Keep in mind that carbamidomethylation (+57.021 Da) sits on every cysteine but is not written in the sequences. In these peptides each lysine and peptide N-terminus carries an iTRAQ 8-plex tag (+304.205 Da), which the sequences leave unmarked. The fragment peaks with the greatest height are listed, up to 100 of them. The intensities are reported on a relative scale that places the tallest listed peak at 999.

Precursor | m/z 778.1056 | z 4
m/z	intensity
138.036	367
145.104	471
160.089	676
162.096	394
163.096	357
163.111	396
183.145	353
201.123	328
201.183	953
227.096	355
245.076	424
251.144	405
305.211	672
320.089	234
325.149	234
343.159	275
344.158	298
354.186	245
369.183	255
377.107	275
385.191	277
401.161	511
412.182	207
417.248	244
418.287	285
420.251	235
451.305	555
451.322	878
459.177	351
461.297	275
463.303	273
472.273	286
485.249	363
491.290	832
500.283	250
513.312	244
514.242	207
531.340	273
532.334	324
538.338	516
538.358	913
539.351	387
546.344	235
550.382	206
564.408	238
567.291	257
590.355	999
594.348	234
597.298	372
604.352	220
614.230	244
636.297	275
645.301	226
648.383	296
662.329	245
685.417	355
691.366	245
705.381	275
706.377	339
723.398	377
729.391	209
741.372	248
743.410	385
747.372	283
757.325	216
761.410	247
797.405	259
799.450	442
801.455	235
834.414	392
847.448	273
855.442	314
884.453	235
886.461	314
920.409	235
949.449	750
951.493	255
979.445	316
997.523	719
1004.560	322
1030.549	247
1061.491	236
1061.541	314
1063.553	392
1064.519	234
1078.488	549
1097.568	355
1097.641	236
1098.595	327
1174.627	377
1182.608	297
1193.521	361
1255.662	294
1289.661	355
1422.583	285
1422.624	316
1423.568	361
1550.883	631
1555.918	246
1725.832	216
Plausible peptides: {"WVDEDEDDGGLGDLDLGGM(+15.99)DFSK": "99%"}
Modifications: oxidation on M19 | Calculated mass: 3108.4331 Da | Error: -12.8 ppm | Explained intensity: 28% | Neutral mass: 3108.393 Da | Order not shown by the fragments: D8-G10, L11-D15, G17-D20
Fragment matches: {"b2": 590.355, "y2": 538.358, "y1": 451.322, "b1": 491.290, "b5": 949.449, "y7-CH4SO": 997.523, "cleaved tag": 305.211, "b6": 1078.488, "internal GDLD": 401.161, "b4": 834.414, "y8": 1174.627, "b7": 1193.521, "y3": 685.417, "y7": 1061.541, "b10": 1422.583, "internal DGGL": 343.159, "b3": 705.381, "a1": 463.303, "internal GM(+15.99)D": 320.089}

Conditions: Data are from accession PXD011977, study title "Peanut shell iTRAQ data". This sample is of Arachis hypogaea origin. Sample conditions: run type: fraction series; material: shell; extract: high-pH reversed-phase peptide fraction; itraq channels: mixed treatment conditions. Protease used: trypsin. These spectra were measured on TripleTOF 5600.